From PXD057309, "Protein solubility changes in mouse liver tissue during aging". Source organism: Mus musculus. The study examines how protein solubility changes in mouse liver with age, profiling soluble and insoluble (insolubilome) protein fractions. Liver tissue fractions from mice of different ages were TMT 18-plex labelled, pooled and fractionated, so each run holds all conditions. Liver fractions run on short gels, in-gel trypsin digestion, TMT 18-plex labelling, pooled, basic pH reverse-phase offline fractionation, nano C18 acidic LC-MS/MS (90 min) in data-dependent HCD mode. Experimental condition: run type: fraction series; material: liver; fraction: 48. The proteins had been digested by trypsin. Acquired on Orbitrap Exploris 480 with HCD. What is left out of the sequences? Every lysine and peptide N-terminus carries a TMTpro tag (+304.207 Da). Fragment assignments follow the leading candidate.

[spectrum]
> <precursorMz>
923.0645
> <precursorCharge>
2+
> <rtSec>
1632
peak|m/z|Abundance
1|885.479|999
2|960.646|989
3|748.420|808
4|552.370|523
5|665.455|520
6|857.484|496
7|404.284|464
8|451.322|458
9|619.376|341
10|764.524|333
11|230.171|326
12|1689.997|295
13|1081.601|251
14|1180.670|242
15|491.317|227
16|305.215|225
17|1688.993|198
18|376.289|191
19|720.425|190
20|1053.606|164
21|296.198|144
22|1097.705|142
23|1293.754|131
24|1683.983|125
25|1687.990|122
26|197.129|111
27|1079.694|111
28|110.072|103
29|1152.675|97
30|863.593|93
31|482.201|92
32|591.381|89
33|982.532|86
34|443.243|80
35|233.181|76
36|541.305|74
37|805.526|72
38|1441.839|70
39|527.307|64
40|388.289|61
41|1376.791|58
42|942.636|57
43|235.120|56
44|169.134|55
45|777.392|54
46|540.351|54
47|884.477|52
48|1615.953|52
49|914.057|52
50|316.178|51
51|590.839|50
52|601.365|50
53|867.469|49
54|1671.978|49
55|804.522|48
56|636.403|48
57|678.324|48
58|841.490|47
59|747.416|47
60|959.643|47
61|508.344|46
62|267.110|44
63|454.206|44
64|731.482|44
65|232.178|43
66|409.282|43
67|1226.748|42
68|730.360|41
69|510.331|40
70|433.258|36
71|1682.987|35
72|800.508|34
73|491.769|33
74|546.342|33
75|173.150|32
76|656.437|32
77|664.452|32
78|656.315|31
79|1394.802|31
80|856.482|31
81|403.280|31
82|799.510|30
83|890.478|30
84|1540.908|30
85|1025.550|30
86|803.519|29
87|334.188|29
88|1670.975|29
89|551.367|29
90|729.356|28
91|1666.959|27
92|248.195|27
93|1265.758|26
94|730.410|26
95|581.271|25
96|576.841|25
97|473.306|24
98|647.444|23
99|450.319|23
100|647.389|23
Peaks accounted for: 885.479 b5+; 960.646 y6+; 748.420 b4+; 552.370 y2+; 665.455 y3+; 857.484 a5+; 404.284 b1+; 451.322 y1+; 619.376 b3+; 764.524 y4+; 1081.601 b7+; 1180.670 b8+; 491.317 b2+; 305.215 whole tag; 376.289 a1+; 720.425 a4+; 1053.606 a7+; 296.198 PVV internal; 1097.705 y7+; 1293.754 b9+; 197.129 PV internal; 1079.694 y7-H2O+; 110.072 immonium H; 1152.675 a8+; 863.593 y5+; 482.201 SQEH internal; 591.381 a3+; 982.532 b6+; 443.243 b5++; 541.305 b7++; 1441.839 y10+; 1376.791 b10-H2O+; 942.636 y6-H2O+; 235.120 HP internal; 169.134 PV-CO internal; 540.351 y7-H2O++; 914.057 prec-H2O++; 590.839 b8++; 601.365 b3-H2O+; 867.469 b5-H2O+; 267.110 EH internal; 409.282 PVVL internal; 1226.748 y8+; 510.331 PVVLT internal; 433.258 HPVV internal; 491.769 b6++; 1394.802 b10+; 334.188 HPV internal; 1265.758 a9+; 730.410 b4-H2O+; 473.306 b2-H2O+; 647.444 y3-H2O+
Sequence: VSQEHPVVLTK (very strong, 99%)
Molecular formula: C71[13C]14H143N17[15N]4O23; Monoisotopic mass: 1844.1017 Da; Bonds covered: 10 of 10; From protein: Carbamoyl-phosphate synthase [ammonia], mitochondrial (Cps1, Q8C196); Protein positions: 1158-1168; Taxon: Mus musculus